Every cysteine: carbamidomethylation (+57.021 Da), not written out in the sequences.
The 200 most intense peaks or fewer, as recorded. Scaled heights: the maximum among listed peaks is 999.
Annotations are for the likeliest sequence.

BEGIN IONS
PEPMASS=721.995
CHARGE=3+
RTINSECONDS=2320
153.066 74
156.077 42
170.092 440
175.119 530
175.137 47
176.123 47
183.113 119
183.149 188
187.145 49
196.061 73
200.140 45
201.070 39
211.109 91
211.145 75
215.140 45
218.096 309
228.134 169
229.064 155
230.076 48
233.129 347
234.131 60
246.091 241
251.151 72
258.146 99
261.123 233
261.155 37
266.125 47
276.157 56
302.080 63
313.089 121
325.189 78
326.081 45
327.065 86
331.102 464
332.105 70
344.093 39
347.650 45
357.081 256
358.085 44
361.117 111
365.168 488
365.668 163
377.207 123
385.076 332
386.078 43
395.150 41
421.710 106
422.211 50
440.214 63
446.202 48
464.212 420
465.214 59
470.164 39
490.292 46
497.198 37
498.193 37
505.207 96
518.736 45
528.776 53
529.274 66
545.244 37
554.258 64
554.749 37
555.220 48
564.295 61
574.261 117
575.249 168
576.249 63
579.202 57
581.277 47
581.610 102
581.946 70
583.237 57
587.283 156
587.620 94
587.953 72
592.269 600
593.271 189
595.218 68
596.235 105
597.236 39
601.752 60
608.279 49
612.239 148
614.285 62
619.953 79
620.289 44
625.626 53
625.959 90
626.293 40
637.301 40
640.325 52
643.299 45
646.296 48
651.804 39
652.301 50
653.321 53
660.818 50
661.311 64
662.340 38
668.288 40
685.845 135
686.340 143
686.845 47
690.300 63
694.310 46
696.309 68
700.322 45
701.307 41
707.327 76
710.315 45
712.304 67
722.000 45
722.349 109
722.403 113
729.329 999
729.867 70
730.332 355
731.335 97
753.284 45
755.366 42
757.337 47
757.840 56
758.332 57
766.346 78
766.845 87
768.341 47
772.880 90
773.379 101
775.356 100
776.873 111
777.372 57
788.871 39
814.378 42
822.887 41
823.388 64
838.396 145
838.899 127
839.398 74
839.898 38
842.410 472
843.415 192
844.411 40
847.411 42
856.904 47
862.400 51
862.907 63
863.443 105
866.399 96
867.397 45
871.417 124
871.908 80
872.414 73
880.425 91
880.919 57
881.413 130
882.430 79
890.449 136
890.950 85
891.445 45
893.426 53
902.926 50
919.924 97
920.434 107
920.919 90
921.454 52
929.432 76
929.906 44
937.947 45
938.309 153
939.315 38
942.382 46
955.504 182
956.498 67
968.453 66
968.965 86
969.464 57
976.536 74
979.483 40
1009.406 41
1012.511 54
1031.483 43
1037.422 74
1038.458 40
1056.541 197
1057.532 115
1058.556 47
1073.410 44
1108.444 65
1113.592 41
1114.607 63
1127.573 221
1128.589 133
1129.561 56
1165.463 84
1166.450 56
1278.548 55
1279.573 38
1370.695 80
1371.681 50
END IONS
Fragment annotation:
175.119 → y1
176.123 → y1 13C
183.149 → int. PL-28
187.145 → int. TL-28
200.140 → int. LN-28
211.145 → int. PL
215.140 → int. TL
218.096 → a2
228.134 → int. LN
229.064 → b2-17
230.076 → int. ND
246.091 → b2
251.151 → int. LH
266.125 → int. HQ
325.189 → int. PLN
357.081 → a3
358.085 → a3 13C
365.168 → y6^2+
365.668 → y6^2+ 13C
385.076 → b3
386.078 → b3 13C
421.710 → y7^2+
422.211 → y7^2+ 13C
440.214 → int. PLND
446.202 → y4-18
464.212 → y4
465.214 → y4 13C
528.776 → y9^2+
529.274 → y9^2+ 13C
554.258 → int. PLNDN
564.295 → y10^2+
574.261 → y5-18
575.249 → y5-17
576.249 → y5-17 13C
592.269 → y5
593.271 → y5 13C
595.218 → b5
653.321 → int. PLNDNV
662.340 → y12-17^2+
712.304 → y6-17
729.329 → y6
730.332 → y6 13C
731.335 → y6 13C2
776.873 → y14-17^2+
777.372 → y14-17^2+ 13C
842.410 → y7
843.415 → y7 13C
844.411 → y7 13C2
890.449 → y16^2+
890.950 → y16^2+ 13C
891.445 → y16^2+ 13C2
955.504 → y8
1056.541 → y9
1108.444 → b10
1127.573 → y10
Assignment: NMDPLNDNVATLLHQSSDR with an aluminium ion in place of three protons (+23.958 Da) (unlocalised) - 90%
Protein match: Myosin-10 (MYH10, P35580) | Position in protein: 595-613 | Protein's organism: Homo sapiens | Measured neutral mass: 2162.963 Da

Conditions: Biological source: Homo sapiens. Recorded for this sample: strain: HEK293T; material: cells; genotype: overexpression of GFP-USF2; treatment: GFP-Trap pull-down (bait GFP-USF2); extract: GFP-Trap eluate. Digestion of the proteins employed trypsin. Instrument: Orbitrap Exploris 240 (fragmentation by HCD).